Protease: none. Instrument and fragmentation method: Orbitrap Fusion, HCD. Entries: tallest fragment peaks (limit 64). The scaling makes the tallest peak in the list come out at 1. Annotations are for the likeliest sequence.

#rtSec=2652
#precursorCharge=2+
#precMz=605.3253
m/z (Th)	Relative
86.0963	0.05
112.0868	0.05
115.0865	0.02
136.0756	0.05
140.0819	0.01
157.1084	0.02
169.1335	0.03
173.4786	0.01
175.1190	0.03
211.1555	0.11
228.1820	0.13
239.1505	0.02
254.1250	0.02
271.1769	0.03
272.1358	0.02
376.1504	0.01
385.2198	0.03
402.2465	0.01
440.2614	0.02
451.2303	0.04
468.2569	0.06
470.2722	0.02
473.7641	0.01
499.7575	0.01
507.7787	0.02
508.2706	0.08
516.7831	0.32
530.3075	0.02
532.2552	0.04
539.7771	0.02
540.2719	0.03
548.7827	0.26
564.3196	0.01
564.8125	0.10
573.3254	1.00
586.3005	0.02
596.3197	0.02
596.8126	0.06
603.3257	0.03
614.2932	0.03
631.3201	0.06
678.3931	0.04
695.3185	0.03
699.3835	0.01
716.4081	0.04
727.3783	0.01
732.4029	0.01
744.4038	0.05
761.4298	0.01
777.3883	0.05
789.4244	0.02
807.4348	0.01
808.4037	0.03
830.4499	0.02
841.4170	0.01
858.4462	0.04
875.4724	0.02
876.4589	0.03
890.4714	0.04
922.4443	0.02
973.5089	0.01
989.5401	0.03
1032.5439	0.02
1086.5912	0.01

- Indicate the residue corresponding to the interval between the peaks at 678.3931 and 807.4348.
  Gap of 129.0417 observed, consistent with residue mass 129.0426 for glutamate (E).

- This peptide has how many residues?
  Its length is 9 residues.

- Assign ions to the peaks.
  402.2465  y3
678.3931  y5
807.4348  y6
532.2552  b4
695.3185  b5
808.4037  b6
922.4443  b7
539.7771  b8++
271.1769  y2-NH3
385.2198  y3-NH3
789.4244  y6-H2O
890.4714  y7-CH4SO
989.5401  y8-CH4SO
239.1505  b2-NH3
468.2569  b4-CH4SO
631.3201  b5-CH4SO
744.4038  b6-CH4SO
858.4462  b7-CH4SO
228.1820  a2
573.3254  parent-CH4SO++
596.3197  parent-H2O++
596.8126  parent-NH3++
86.0963  immonium L/I
112.0868  immonium R-NH3
136.0756  immonium Y

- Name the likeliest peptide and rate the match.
  RVM[Oxidation]EYINRL
Confidence: 99%

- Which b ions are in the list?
  b4, b5, b6, b7 and b8.

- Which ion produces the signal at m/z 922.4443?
  The signal at m/z 922.4443 corresponds to b7, namely the first 7 residues (RVMEYIN), charge 1+.

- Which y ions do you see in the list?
  y3, y5 and y6.